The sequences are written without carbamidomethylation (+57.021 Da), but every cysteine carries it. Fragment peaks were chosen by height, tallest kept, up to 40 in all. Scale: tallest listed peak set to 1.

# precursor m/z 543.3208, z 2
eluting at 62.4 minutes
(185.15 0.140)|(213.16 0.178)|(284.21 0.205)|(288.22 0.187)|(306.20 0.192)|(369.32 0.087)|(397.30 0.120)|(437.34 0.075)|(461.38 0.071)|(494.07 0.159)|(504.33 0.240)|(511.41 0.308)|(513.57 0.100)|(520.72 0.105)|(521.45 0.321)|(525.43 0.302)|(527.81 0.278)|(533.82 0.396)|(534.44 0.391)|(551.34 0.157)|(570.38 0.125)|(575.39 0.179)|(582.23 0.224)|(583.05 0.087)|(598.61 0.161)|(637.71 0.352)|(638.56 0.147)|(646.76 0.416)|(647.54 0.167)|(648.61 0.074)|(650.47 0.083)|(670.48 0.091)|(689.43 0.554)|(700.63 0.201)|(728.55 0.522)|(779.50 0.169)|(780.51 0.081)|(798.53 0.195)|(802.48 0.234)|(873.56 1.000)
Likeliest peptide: VIALNATDIR
P(correct): 0.99
Modified residues: none
Formula: C47H84N14O15
Monoisotopic mass: 1084.6241 Da
Precursor mass error: +2.8 ppm
Share of listed intensity explained: 47%
Cleavages seen: 7 of 9
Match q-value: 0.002
Source protein: Aspartate transaminase (NWMN_1871, A0A0H3K9C1)
Protein positions: 393-402
What each peak is:
185.15  a2
213.16  b2
284.21  b3
288.22  y2
369.32  a4
397.30  b4
437.34  y8^2
494.07  y9^2
504.33  y4
511.41  b5
533.82  p-H2O^2
575.39  y5
689.43  y6
798.53  b8
802.48  y7
873.56  y8

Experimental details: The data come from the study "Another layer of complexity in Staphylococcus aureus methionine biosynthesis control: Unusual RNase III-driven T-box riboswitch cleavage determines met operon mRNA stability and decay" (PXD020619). The material is from Staphylococcus aureus subsp. aureus str. Newman. Enzymatic digestion was performed using trypsin. Spectra were acquired by CID fragmentation. MS2 resolution: low (0.5 m/z tolerance).